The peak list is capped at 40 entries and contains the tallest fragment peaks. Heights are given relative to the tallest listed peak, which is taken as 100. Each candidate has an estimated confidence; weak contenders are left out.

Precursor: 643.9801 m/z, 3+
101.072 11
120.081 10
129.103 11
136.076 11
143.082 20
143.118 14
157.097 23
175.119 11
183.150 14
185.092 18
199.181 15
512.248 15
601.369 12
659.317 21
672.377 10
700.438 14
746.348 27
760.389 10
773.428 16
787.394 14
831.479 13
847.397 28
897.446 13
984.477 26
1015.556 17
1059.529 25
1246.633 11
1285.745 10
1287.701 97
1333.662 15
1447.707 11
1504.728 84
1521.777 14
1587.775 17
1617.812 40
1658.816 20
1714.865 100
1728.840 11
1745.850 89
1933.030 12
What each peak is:
* 120.081 = imm F
* 136.076 = imm Y
* 157.097 = a2
* 175.119 = y1
* 185.092 = b2
* 512.248 = y4
* 659.317 = y5
* 746.348 = y6
* 847.397 = y7
* 984.477 = b10
* 1587.775 = y14
* 1658.816 = y15
* 1745.850 = y16
Interpretation: SPSASRPATEVTSFYSSR, 99%
PTMs: none
Calculated mass: 1928.9228 Da
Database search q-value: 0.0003
Organism: Trypanosoma brucei
Measured neutral mass: 1928.918 Da
Residues the ladder does not order: S1-P2, S5-E10, Y15-S17

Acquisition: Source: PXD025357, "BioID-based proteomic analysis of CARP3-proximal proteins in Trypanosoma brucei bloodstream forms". Derived from Trypanosoma brucei. Experimental condition: material: cells; time: bloodstream form. Peptides were generated by digestion with trypsin. The peptides were measured on Q Exactive. Fragment peaks have been charge-reduced to 1+ wherever their charge could be determined.